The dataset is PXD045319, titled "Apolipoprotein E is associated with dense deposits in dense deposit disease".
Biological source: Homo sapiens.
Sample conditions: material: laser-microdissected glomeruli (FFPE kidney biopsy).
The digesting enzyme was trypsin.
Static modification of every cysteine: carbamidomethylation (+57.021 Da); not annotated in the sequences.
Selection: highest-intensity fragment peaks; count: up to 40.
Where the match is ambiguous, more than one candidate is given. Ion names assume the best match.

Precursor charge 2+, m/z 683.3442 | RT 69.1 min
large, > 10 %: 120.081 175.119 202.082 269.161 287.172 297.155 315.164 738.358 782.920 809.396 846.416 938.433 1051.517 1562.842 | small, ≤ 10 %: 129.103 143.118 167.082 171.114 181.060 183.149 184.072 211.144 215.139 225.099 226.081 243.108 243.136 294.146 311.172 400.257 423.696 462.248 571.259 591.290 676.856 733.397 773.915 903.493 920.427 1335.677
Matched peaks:
m/z 175.119: y1 +R
m/z 462.248: y3 +TW
m/z 591.290: y4 +E
m/z 738.358: y5 +F
m/z 809.396: y6 +A
m/z 938.433: y7 +E
m/z 1051.517: y8 +I
m/z 202.082: b3 +GGS
m/z 315.164: b4 +L
m/z 920.427: y7-H2O
m/z 184.072: b3-H2O
m/z 297.155: b4-H2O
m/z 287.172: a4
m/z 215.139: internal-IE-CO
m/z 243.136: internal-IE
m/z 120.081: imm F
ID: GGSLIEAFETWR
Match probability: 99%
Modifications: none; Elemental formula: C62H92N16O19; Precursor mass error: +1.0 ppm; Cleavages seen: 8 of 11; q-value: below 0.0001; Organism: Homo sapiens; Residues whose order the peaks leave open: G1-S3, T10-W11